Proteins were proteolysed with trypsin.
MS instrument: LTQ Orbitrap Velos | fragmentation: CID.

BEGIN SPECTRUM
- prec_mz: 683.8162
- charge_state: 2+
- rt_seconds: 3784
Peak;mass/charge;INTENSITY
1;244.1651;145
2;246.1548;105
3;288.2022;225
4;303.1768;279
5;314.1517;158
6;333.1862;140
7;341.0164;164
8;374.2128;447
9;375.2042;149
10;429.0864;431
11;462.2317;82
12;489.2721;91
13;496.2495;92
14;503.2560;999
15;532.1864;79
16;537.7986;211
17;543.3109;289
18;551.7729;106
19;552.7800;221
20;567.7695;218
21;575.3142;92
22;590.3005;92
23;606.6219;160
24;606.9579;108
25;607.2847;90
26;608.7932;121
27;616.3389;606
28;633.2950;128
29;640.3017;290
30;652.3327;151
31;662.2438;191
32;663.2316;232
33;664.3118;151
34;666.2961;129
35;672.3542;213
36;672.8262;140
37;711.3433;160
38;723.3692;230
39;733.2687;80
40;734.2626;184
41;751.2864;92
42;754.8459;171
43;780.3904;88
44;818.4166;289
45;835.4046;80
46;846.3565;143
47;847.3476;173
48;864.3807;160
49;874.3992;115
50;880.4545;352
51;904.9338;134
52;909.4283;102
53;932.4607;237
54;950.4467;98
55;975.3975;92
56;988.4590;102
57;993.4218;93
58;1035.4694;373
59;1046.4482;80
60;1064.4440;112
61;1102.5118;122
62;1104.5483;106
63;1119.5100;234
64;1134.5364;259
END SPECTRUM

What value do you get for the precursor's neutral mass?
1365.618 Da, found by subtracting 1.00728 from the m/z and multiplying the difference by 2.

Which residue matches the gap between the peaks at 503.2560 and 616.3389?
For a gap of 113.0829, the match is leucine or isoleucine (L/I), with residue mass 113.0841.

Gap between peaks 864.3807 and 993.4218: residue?
Difference 129.0411, in line with glutamate (E) (residue mass 129.0426).

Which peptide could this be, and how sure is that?
MTVCNMAIEAGAR, secure, 99%

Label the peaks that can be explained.
  503.2560 y5+
  616.3389 y6+
  374.2128 y4+
  1035.4694 y10+
  818.4166 y8+
  303.1768 y3+
  1134.5364 y11+
  932.4607 y9+
  663.2316 b6-NH3+
  567.7695 y11++
  662.2438 b6-H2O+
  734.2626 b7-NH3+
  847.3476 b8-NH3+
  864.3807 b8+
  314.1517 b3-H2O+
  846.3565 b8-H2O+
  1064.4440 b10+
  246.1548 y2+
  993.4218 b9+
  975.3975 b9-H2O+
  751.2864 b7+
  1046.4482 b10-H2O+
  532.1864 b5-NH3+

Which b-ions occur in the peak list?
b7, b8, b9 and b10.